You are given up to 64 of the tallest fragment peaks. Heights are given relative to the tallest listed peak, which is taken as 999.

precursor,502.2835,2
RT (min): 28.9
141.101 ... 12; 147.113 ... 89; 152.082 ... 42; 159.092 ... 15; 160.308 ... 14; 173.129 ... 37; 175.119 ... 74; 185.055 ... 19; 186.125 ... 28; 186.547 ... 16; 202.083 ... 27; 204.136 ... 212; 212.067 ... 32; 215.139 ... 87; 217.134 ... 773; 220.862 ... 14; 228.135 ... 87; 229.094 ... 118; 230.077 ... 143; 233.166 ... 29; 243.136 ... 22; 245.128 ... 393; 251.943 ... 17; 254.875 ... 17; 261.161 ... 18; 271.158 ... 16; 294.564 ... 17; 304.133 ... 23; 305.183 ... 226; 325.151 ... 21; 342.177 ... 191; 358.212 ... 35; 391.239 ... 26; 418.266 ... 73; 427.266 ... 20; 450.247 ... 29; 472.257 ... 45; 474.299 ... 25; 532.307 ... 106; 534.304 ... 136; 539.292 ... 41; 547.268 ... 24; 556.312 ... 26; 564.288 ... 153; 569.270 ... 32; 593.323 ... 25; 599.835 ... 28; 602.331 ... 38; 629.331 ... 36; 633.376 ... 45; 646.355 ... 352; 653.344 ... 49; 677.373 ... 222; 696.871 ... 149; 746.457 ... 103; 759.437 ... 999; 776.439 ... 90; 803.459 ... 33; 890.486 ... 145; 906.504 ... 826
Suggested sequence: PFLNNLTGK
Reliability: 99%
Elemental formula: C46H74N12O13 | Mass error: +2.6 ppm | Share of listed intensity explained: 71% | Bond coverage: 8 of 8 | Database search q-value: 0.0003
What each peak is: 759.437 [y7], 906.504 [y8], 217.134 [a2], 245.128 [b2], 646.355 [y6], 305.183 [y3], 204.136 [y2], 342.177 [internal-LNN], 229.094 [internal-NN], 532.307 [y5], 147.113 [y1], 215.139 [internal-LT], 228.135 [internal-LN], 418.266 [y4], 472.257 [b4], 629.331 [y6-NH3], 358.212 [b3], 569.270 [b5-NH3], 233.166 [internal-FL-CO], 186.125 [y2-H2O], 261.161 [internal-FL]

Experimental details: Sample origin: Arabidopsis thaliana. The study maps the protein interaction landscape of the plant SnRK1 kinase complex in Arabidopsis. This part holds affinity purification–mass spectrometry runs of GSrhino-tagged SnRK1 subunits and interactors, expressed in cell cultures or seedlings, with some experiments using DSP cross-linking or digitonin. Proteins were cut into peptides with trypsin.